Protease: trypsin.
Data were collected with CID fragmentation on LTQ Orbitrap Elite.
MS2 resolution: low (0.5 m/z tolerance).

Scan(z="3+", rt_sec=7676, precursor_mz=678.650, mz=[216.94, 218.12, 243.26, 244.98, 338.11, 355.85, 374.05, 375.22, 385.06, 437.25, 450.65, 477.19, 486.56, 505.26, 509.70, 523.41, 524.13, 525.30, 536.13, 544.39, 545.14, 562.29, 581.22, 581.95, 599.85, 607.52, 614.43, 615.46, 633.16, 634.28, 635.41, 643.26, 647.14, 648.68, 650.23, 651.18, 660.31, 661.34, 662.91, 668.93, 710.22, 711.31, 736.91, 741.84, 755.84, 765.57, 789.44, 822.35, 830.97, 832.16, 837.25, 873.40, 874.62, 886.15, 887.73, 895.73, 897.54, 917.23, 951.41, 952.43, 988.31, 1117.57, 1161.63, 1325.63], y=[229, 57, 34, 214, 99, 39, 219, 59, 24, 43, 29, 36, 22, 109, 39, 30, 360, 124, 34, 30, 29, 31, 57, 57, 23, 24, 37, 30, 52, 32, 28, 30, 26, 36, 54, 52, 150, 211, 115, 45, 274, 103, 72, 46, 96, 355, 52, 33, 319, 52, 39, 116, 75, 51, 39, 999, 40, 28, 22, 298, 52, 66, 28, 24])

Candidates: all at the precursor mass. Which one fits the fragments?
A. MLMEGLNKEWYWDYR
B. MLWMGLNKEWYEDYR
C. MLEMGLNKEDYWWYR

Answer: C, MLEMGLNKEDYWWYR. b and y ion matches: 13 for A, 7 for B and 24 for C.

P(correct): 0.99
Peak assignments: 216.94 a2, 244.98 b2, 338.11 y2, 374.05 b3, 375.22 b3 iso1, 437.25 y5++, 505.26 b4, 524.13 y3, 525.30 y3 iso1, 562.29 b5, 581.22 b10++, 662.91 b11++, 710.22 y4, 711.31 y4 iso1, 736.91 y10++, 755.84 b12++, 765.57 y11++, 789.44 b7, 830.97 y12++, 873.40 y5, 895.73 y13++, 917.23 b8, 952.43 y14++, 988.31 y6, 1117.57 y7, 1161.63 b10